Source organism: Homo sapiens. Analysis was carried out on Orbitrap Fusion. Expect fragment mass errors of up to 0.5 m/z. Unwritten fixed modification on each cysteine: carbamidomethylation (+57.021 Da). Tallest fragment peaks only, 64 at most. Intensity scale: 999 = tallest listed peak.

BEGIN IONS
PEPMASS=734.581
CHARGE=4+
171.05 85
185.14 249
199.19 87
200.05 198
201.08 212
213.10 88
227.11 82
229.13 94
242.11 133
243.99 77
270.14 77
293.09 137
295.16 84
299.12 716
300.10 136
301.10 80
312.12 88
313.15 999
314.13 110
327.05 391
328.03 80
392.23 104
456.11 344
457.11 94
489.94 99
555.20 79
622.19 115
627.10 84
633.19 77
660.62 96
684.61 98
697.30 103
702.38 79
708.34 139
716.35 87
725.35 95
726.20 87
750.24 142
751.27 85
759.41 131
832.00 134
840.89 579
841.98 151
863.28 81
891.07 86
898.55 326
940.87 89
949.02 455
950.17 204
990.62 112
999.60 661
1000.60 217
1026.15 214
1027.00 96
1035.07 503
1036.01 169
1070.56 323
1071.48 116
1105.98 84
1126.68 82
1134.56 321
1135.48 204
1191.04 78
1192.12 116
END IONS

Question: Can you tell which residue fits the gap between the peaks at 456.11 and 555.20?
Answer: The difference is 99.09, which corresponds to valine (V), residue mass 99.07.

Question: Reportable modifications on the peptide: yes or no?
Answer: Yes. Modification(s): a heavy SILAC label on R20 and a heavy SILAC label on R25.

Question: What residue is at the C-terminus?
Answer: The residue is arginine (R).

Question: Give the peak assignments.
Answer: 185.14: y1+ | 313.15: y2+ | 702.38: y11++ | 759.41: y12++ | 840.89: y13++ | 898.55: y14++ | 949.02: y15++ | 633.19: y15+++ | 999.60: y16++ | 1035.07: y17++ | 1070.56: y18++ | 1105.98: y19++ | 1134.56: y20++ | 1191.04: y21++ | 327.05: b2+ | 456.11: b3+ | 555.20: b4+ | 725.35: b6+ | 295.16: y2-H2O+ | 270.14: y4-H2O++ | 832.00: y13-H2O++ | 299.12: a2+ | 697.30: a6+ | 457.11: b3+ iso1

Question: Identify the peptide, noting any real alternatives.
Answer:
- YYEVLGAAATTDYNNNHEGR(+10.01)EEDQR(+10.01)	0.99

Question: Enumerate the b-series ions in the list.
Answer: b2, b3, b4 and b6.

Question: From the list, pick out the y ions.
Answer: y1, y2, y11, y12, y13, y14, y15, y16, y17, y18, y19, y20 and y21.

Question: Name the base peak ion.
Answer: Peak at m/z 313.15, assigned y2+: the last 2 residues (QR), charge 1+.